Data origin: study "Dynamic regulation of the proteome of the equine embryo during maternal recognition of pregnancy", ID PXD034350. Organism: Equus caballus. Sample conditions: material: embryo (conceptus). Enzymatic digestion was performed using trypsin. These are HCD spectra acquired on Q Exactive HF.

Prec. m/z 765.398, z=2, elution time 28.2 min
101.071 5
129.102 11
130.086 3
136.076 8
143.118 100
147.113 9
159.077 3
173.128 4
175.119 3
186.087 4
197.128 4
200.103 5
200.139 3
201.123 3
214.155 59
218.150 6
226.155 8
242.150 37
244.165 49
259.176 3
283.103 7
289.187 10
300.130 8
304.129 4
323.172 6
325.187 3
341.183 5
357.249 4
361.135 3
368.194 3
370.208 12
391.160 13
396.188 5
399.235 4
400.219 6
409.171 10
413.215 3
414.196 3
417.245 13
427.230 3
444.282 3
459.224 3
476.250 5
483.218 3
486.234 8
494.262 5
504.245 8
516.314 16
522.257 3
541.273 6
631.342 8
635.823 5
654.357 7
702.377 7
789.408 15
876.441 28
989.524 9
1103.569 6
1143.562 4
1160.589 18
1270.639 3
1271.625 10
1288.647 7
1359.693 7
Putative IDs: {"[+57.0215]-IAQGNLSSADVQAAK": "85%"}
Mods: carbamidomethylation on the N-terminus; Molecular formula: C63H108N20O24; Calculated monoisotopic mass: 1528.7845 Da; Intensity explained: 73%; Cleavages seen: 14 of 14
Explained peaks:
immonium Q: 101.07
y1-H2O: 129.10
y1-NH3: 130.09
a1: 143.12
y1: 147.11
internal-SA: 159.08
internal-QG: 186.09
internal-AQ: 200.10
y2-H2O: 200.14
y2-NH3: 201.12
a2: 214.16
y2: 218.15
b2: 242.15
y3: 289.19
internal-QGN: 300.13
internal-SSAD: 361.14
b3: 370.21
y4-H2O: 399.24
y4-NH3: 400.22
internal-QGNL: 413.22
internal-ADVQ: 414.20
y4: 417.25
b4: 427.23
y5: 516.31
b5: 541.27
y6: 631.34
y13-H2O 2+: 635.82
b6: 654.36
y7: 702.38
y8: 789.41
y9: 876.44
y10: 989.52
y11: 1103.57
y12-NH3: 1143.56
y12: 1160.59
y13-H2O: 1270.64
y13-NH3: 1271.63
y13: 1288.65
y14: 1359.69